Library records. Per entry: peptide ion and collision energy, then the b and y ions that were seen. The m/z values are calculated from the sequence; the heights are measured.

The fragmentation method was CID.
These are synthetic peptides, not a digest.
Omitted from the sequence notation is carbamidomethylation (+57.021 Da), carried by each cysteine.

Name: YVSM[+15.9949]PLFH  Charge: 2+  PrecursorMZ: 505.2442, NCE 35
• 747.349 | 100% [y6+]
• 263.139 | 21% [b2+]
• 497.206 | 16% [b4+]
• 513.282 | 14% [y4+]
• 374.178 | 13% [y6++]
• 660.317 | 4% [y5+]
• 350.171 | 3% [b3+]
• 423.713 | 3% [y7++]
• 303.145 | 2% [y2+]
• 846.418 | 2% [y7+]
• 854.412 | 2% [b7+]
• 416.229 | 1% [y3+]
• 707.343 | 1% [b6+]

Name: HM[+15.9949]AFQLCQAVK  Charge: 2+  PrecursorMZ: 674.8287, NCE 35
• 1064.556 | 100% [y9+]
• 552.242 | 33% [b9++]
• 993.519 | 33% [y8+]
• 285.102 | 25% [b2+]
• 846.450 | 25% [y7+]
• 605.308 | 21% [y5+]
• 606.299 | 21% [y10++]
• 718.392 | 21% [y6+]
• 1211.591 | 21% [y10+]
• 1202.545 | 17% [b10+]
• 631.266 | 12% [b5+]
• 744.350 | 12% [b6+]
• 1103.476 | 12% [b9+]
• 445.277 | 8% [y4+]
• 503.207 | 8% [b4+]
• 246.181 | 4% [y2+]
• 317.218 | 4% [y3+]
• 356.139 | 4% [b3+]
• 904.380 | 4% [b7+]
• 1032.439 | 4% [b8+]

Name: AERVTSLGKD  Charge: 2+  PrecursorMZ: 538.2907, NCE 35
• 814.442 | 100% [b8+]
• 757.420 | 92% [b7+]
• 471.772 | 21% [b9++]
• 557.304 | 17% [b5+]
• 438.251 | 15% [y8++]
• 519.277 | 15% [y5+]
• 319.161 | 14% [y3+]
• 502.772 | 14% [y9++]
• 644.336 | 14% [b6+]
• 262.140 | 9% [y2+]
• 357.188 | 9% [b3+]
• 456.257 | 7% [b4+]
• 432.245 | 6% [y4+]
• 620.325 | 4% [y6+]
• 719.393 | 4% [y7+]
• 875.495 | 2% [y8+]
• 942.537 | 2% [b9+]

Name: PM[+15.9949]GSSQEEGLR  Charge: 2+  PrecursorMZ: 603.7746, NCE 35
• 962.454 | 100% [y9+]
• 345.224 | 20% [y3+]
• 474.267 | 20% [y4+]
• 555.248 | 20% [y10++]
• 818.400 | 20% [y7+]
• 245.095 | 17% [b2+]
• 905.432 | 10% [y8+]
• 1109.489 | 10% [y10+]
• 389.149 | 7% [b4+]
• 731.368 | 7% [y6+]
• 733.282 | 7% [b7+]
• 862.325 | 7% [b8+]
• 481.731 | 5% [y9++]
• 1032.430 | 5% [b10+]
• 302.117 | 2% [b3+]

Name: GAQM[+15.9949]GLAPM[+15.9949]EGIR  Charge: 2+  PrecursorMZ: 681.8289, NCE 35
• 718.355 | 100% [y6+]
• 789.392 | 65% [y7+]
• 645.302 | 49% [b7+]
• 574.265 | 24% [b6+]
• 959.498 | 16% [y9+]
• 617.800 | 13% [y11++]
• 1188.539 | 9% [b12+]
• 902.476 | 7% [y8+]
• 1106.533 | 7% [y10+]
• 404.160 | 5% [b4+]
• 474.267 | 4% [y4+]
• 553.770 | 4% [y10++]
• 345.224 | 3% [y3+]
• 889.391 | 3% [b9+]
• 1018.433 | 3% [b10+]
• 461.181 | 2% [b5+]
• 653.318 | 2% [y12++]
• 257.124 | 1% [b3+]

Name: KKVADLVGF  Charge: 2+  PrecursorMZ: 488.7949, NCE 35
• 754.482 | 100% [b7+]
• 223.108 | 61% [y2+]
• 655.414 | 28% [b6+]
• 811.504 | 22% [b8+]
• 377.745 | 19% [b7++]
• 542.330 | 19% [b5+]
• 406.255 | 12% [b8++]
• 356.266 | 11% [b3+]
• 427.303 | 11% [b4+]
• 322.176 | 9% [y3+]
• 328.211 | 7% [b6++]
• 848.488 | 7% [y8+]
• 435.260 | 6% [y4+]
• 257.197 | 4% [b2+]
• 550.287 | 3% [y5+]
• 621.324 | 3% [y6+]
• 720.393 | 3% [y7+]

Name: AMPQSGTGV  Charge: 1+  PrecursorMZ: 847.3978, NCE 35
• 645.320 | 100% [y7+]
• 673.297 | 9% [b7+]
• 572.250 | 3% [b6+]
• 730.319 | 3% [b8+]
• 515.228 | 2% [b5+]
• 420.209 | 1% [y5+]
• 428.196 | 1% [b4+]

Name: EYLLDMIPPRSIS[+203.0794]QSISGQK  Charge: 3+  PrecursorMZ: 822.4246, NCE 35
• 794.420 | 100% [y13++]
• 973.996 | 46% [y16++]
• 878.433 | 34% [b7+]
• 1030.538 | 27% [y17++]
• 850.963 | 17% [y14++]
• 1087.080 | 14% [y18++]
• 975.486 | 13% [b8+]
• 765.349 | 11% [b6+]
• 747.400 | 10% [y7+]
• 916.483 | 9% [y15++]
• 406.197 | 4% [b3+]
• 634.308 | 3% [b5+]
• 745.894 | 3% [y12++]
• 293.113 | 2% [b2+]
• 519.281 | 2% [b4+]
• 1037.511 | 2% [y8+]
• 619.341 | 1% [y6+]

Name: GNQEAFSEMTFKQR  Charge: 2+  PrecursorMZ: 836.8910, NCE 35
• 1026.504 | 100% [y8+]
• 1173.572 | 74% [y9+]
• 1244.609 | 54% [y10+]
• 810.429 | 49% [y6+]
• 679.389 | 35% [y5+]
• 939.472 | 33% [y7+]
• 578.341 | 30% [y4+]
• 431.272 | 20% [y3+]
• 751.359 | 18% [y12++]
• 622.808 | 17% [y10++]
• 1373.652 | 16% [y11+]
• 687.330 | 15% [y11++]
• 808.380 | 13% [y13++]
• 303.178 | 10% [y2+]
• 1498.663 | 10% [b13+]
• 734.310 | 9% [b7+]
• 647.278 | 8% [b6+]
• 429.173 | 7% [b4+]
• 500.210 | 6% [b5+]
• 587.290 | 5% [y9++]
• 1095.441 | 5% [b10+]
• 300.130 | 4% [b3+]
• 863.353 | 4% [b8+]
• 513.755 | 3% [y8++]
• 749.835 | 3% [b13++]
• 994.393 | 3% [b9+]
• 1242.510 | 3% [b11+]
• 470.239 | 2% [y7++]
• 685.806 | 2% [b12++]
• 1370.604 | 2% [b12+]